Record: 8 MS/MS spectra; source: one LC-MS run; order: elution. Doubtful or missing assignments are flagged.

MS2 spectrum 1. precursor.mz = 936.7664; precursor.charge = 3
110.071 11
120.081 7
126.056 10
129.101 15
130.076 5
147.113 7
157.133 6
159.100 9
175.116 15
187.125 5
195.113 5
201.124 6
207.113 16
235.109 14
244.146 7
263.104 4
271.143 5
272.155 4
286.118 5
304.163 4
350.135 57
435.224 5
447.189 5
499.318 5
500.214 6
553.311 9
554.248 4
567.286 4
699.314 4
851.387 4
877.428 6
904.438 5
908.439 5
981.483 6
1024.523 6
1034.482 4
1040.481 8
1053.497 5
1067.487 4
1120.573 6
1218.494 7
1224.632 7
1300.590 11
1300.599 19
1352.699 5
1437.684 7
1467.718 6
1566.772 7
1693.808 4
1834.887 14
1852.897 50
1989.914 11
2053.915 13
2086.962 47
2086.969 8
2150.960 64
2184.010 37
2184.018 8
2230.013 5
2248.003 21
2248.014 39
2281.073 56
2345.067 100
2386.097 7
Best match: SFDIPPPPM[Oxidation]DKEHPYYQNISMER via the M+1 peak
Reliability: 80%
Competing matches: SFDIPPPP[Oxidation]MDKEHPYYQNISMER via the M+1 peak (10%)
Fragment matches for the first candidate:
110.071 → immonium H
120.081 → immonium F
175.116 → y1
195.113 → int. PP
201.124 → int. IS
207.113 → a2
235.109 → b2
263.104 → int. FD
304.163 → y2
350.135 → b3
877.428 → y7
1040.481 → y8
1300.599 → y10
1989.914 → y16-CH4SO
2053.915 → y16
2086.969 → y17-CH4SO
2150.960 → y17
2184.018 → y18-CH4SO
2230.013 → y18-H2O
2248.014 → y18
2281.073 → y19-CH4SO
2345.067 → y19

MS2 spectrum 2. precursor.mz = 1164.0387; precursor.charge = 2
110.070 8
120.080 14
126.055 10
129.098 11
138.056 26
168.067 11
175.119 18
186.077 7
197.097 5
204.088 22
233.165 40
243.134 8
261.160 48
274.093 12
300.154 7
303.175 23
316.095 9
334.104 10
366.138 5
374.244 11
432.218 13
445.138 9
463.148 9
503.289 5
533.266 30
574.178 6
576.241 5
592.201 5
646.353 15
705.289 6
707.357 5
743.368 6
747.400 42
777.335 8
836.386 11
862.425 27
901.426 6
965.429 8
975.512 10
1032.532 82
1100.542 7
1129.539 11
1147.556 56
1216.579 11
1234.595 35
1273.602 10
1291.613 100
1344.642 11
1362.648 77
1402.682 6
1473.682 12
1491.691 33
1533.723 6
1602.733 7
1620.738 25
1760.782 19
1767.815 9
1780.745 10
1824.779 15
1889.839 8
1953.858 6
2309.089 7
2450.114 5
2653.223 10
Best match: FIIEGM[Oxidation]EEAGSN[Deamidated]GLDTLTEQR
Reliability: 99%
Fragment matches:
120.080 → immonium F
175.119 → y1
233.165 → a2
243.134 → int. IE
261.160 → b2
300.154 → int. IEG
303.175 → y2
374.244 → b3
432.218 → y3
463.148 → int. EGM[Oxidation]E
503.289 → b4
533.266 → y4
646.353 → y5
747.400 → y6
836.386 → b7
862.425 → y7
901.426 → b8-CH4SO
965.429 → b8
975.512 → y8
1032.532 → y9
1129.539 → y10-H2O
1147.556 → y10
1216.579 → y11-H2O
1234.595 → y11
1273.602 → y12-H2O
1291.613 → y12
1344.642 → y13-H2O
1362.648 → y13
1473.682 → y14-H2O
1491.691 → y14
1602.733 → y15-H2O
1620.738 → y15
1760.782 → y17-CH4SO
1824.779 → y17
1889.839 → y18-CH4SO

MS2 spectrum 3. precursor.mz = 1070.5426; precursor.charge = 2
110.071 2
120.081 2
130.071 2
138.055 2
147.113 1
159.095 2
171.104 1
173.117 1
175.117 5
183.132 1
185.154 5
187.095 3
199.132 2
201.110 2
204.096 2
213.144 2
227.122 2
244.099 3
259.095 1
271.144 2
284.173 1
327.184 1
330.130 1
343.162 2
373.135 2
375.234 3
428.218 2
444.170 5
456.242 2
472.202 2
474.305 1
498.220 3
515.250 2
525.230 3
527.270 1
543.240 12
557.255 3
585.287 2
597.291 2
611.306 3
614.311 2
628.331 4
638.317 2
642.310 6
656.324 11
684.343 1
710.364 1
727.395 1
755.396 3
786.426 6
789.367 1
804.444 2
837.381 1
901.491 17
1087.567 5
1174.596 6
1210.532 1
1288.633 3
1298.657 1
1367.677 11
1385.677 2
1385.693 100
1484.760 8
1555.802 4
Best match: IVGGEEAVPNSWPW[Oxidation]QVSLR
Reliability: 70%
Fragment matches:
175.117 → y1
330.130 → int. EEA
343.162 → int. VGGE
373.135 → int. GGEE
375.234 → y3
456.242 → b5
474.305 → y4
585.287 → b6
628.331 → a7
638.317 → b7-H2O
656.324 → b7
684.343 → y11-H2O^2+
727.395 → a8
755.396 → b8
786.426 → y6-H2O
804.444 → y6
901.491 → y7
1087.567 → y8
1174.596 → y9
1288.633 → y10
1367.677 → y11-H2O
1385.693 → y11
1484.760 → y12
1555.802 → y13

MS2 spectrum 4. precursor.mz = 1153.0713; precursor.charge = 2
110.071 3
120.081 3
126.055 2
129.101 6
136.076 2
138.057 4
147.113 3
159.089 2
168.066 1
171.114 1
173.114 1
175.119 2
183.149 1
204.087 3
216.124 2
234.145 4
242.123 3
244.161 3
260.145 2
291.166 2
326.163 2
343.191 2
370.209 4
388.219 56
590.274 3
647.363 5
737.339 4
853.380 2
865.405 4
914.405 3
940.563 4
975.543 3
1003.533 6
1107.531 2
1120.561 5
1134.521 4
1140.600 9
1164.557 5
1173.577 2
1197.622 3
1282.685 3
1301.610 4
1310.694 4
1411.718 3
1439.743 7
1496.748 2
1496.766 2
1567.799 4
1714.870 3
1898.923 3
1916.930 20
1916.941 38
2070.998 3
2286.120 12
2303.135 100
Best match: WRYPSLSIHGIEGAFSDPGSK via the M+1 peak
Reliability: 99%
Fragment matches:
110.071 → immonium H
120.081 → immonium F
129.101 → y1-H2O
136.076 → immonium Y
147.113 → y1
171.114 → int. GI
234.145 → y2
291.166 → y3
326.163 → b2-NH3
343.191 → b2
370.209 → y4-H2O
388.219 → y4
590.274 → y6
737.339 → y7
865.405 → y9
975.543 → a8
1003.533 → b8
1107.531 → y11
1140.600 → b9
1164.557 → y12
1197.622 → b10
1301.610 → y13
1310.694 → b11
1439.743 → b12
1496.766 → b13
1567.799 → b14
1714.870 → b15
1898.923 → b17-H2O
1916.930 → b17
2070.998 → b19

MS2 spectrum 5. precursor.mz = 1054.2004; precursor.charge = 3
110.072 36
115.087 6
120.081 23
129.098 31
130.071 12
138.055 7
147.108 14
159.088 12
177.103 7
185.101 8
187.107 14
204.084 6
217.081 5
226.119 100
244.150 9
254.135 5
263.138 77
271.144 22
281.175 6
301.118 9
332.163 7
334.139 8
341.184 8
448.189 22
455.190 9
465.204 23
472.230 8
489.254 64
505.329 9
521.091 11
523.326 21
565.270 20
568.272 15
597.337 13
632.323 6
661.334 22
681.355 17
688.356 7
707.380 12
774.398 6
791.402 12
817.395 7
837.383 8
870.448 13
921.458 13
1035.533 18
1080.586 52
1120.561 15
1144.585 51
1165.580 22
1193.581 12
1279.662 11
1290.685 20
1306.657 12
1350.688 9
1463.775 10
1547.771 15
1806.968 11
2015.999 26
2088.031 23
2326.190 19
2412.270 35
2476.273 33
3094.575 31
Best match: TTFDAFPDKVAIQLNDTHPAMAIPELM[Oxidation]R via the M+2 peak
Reliability: 60%
Competing matches: TTFDAFPDKVAIQLNDTHPAMAIP[Oxidation]ELMR via the M+2 peak (5%)
Fragment matches for the first candidate:
110.072 → immonium H
120.081 → immonium F
332.163 → b3-H2O
465.204 → b4
597.337 → y5-CH4SO
632.323 → y11-H2O^2+
661.334 → y5
774.398 → b14^2+
1080.586 → y10-CH4SO
1144.585 → y10
1193.581 → b11
1306.657 → b12
1547.771 → y14-CH4SO
2412.270 → y22-CH4SO
2476.273 → y22

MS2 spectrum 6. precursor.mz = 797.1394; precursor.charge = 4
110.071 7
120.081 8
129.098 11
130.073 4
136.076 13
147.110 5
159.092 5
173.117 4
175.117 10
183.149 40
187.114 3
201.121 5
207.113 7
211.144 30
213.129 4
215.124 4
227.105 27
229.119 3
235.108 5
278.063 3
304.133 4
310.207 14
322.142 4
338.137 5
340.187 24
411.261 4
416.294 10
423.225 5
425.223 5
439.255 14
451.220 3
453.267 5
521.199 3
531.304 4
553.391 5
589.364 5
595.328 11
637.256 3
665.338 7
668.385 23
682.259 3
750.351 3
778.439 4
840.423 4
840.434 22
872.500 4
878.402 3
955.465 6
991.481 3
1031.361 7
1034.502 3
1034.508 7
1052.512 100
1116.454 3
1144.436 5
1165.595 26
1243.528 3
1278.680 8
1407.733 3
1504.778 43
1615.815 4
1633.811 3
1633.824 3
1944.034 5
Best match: YASIC[Methylthio]QM[Oxidation]N[Deamidated]GIVPIVEPEILPDGDHDLKR
Reliability: 85%
Competing matches: YASIC[Methylthio]Q[Deamidated]M[Oxidation]NGIVPIVEPEILPDGDHDLKR (10%)
Fragment matches for the first candidate:
110.071 → immonium H
136.076 → immonium Y
175.117 → y1
183.149 → int. PI-CO
207.113 → a2
211.144 → int. PI
227.105 → int. EP
229.119 → int. VE
235.108 → b2
278.063 → int. C[Methylthio]Q
304.133 → b3-H2O
322.142 → b3
340.187 → int. PEI
416.294 → y3
439.255 → int. PIVE
668.385 → y5
840.434 → y7
955.465 → y8
1031.361 → b9
1034.502 → y9-H2O
1052.512 → y9
1116.454 → a10
1144.436 → b10
1165.595 → y10
1243.528 → b11
1278.680 → y11
1407.733 → y12
1504.778 → y13
1615.815 → y14-H2O
1633.824 → y14

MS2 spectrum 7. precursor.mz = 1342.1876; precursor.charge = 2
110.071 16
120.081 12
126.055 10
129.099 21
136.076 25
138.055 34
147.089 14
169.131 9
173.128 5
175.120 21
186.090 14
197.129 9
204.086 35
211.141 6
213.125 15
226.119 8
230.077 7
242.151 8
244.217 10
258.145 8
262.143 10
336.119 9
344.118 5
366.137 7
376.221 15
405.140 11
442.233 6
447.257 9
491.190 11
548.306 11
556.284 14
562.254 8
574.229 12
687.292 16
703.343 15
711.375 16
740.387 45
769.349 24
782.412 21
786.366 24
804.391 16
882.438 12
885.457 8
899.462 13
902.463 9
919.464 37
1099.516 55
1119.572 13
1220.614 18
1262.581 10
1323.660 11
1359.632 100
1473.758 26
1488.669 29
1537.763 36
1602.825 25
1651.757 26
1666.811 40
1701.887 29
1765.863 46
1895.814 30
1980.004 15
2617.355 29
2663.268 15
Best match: VINDNFTIVEGLM[Oxidation]TTVHAYTATQK via the M+1 peak
Reliability: 99%
Fragment matches:
110.071 → immonium H
120.081 → immonium F
136.076 → immonium Y
258.145 → y2-NH3
344.118 → int. NDN
376.221 → y3
442.233 → b4
447.257 → y4
491.190 → int. NDNF
548.306 → y5
703.343 → b6
711.375 → y6
782.412 → y7
786.366 → b7-H2O
804.391 → b7
899.462 → b8-H2O
919.464 → y8
1119.572 → y10
1220.614 → y11
1537.763 → y14
1666.811 → y15
1701.887 → y16-CH4SO
1765.863 → y16
1980.004 → y18

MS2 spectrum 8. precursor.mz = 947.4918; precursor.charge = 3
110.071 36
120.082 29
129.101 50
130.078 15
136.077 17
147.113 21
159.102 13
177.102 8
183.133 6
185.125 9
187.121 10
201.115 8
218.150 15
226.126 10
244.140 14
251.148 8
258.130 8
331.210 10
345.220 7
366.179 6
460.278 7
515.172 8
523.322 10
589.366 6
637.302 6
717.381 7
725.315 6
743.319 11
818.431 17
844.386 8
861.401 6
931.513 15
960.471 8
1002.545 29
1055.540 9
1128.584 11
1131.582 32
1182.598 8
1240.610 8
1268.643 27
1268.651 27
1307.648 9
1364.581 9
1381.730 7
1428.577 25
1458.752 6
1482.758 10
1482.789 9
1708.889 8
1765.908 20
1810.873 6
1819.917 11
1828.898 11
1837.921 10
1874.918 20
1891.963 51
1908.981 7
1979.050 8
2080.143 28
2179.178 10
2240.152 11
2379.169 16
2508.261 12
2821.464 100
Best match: QSDSDKVTVIGAGVTLHEALTAADELAK via the M+1 peak
Reliability: 99%
Fragment matches:
110.071 → immonium H
129.101 → y1-H2O
147.113 → y1
218.150 → y2
460.278 → y4
515.172 → b5-H2O
717.381 → y7
743.319 → b7-NH3
818.431 → y8
861.401 → b8
931.513 → y9
960.471 → b9
1002.545 → y10
1055.540 → b10-H2O
1131.582 → y11
1240.610 → b13-H2O
1268.651 → y12
1381.730 → y13
1458.752 → b15
1482.789 → y14
1708.889 → b17
1819.917 → b18-H2O
1837.921 → b18
1891.963 → b19-NH3
1908.981 → b19
1979.050 → y20
2080.143 → y21
2179.178 → y22

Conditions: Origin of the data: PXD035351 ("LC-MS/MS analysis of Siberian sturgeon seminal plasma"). This one is from Acipenser baerii. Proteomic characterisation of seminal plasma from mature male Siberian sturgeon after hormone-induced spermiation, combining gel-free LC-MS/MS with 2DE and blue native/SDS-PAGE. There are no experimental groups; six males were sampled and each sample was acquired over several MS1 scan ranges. Experimental condition: material: seminal plasma; treatment: LH-RH injection. Proteolysis was carried out with trypsin. The measurements were made on Orbitrap Exploris 480.